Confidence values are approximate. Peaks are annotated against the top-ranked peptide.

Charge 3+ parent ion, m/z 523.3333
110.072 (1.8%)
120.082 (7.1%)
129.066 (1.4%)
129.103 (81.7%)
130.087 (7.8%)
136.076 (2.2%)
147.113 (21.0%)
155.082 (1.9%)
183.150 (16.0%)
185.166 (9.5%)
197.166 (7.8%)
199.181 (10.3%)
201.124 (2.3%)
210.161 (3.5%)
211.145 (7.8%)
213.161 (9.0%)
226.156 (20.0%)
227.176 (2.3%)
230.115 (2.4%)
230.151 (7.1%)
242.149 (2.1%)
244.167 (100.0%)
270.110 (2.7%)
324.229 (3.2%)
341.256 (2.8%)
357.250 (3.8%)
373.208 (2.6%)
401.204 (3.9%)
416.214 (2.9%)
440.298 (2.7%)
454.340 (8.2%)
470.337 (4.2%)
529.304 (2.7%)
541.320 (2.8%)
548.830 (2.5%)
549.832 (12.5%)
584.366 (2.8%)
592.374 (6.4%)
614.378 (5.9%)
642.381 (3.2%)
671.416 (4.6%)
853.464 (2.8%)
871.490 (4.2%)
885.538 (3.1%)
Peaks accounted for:
129.103,y1-H2O
130.087,y1-NH3
147.113,y1
185.166,int(VL-CO)
199.181,int(LI-CO)
210.161,b2-H2O
211.145,b2-NH3
213.161,int(VL)
226.156,y2-H2O
227.176,int(LI)
230.115,int(QT)
230.151,int(TK)
242.149,int(IQ)
244.167,y2
324.229,b3-NH3
341.256,b3
357.250,y3
401.204,int(ATDI)
416.214,int(KATD)
454.340,b4
470.337,y4
541.320,b10-NH3 2+
548.830,y10-H2O 2+
549.832,b10 2+
614.378,y11 2+
885.538,y8
Candidates, best first:
- KVLIQTKATDILPK | 0.99
Modifications: none | Monoisotopic mass: 1566.9709 Da | Mass error: +4.6 ppm | From protein: Heat shock protein 75 kDa, mitochondrial (TRAP1, Q12931) | Taxon: Homo sapiens | Measured neutral mass: 1566.978 Da

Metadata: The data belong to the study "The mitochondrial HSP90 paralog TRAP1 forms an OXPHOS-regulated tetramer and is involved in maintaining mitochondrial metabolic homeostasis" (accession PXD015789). Organism: Homo sapiens. The peptides result from digestion with trypsin. MS/MS on Q Exactive, fragmentation by HCD.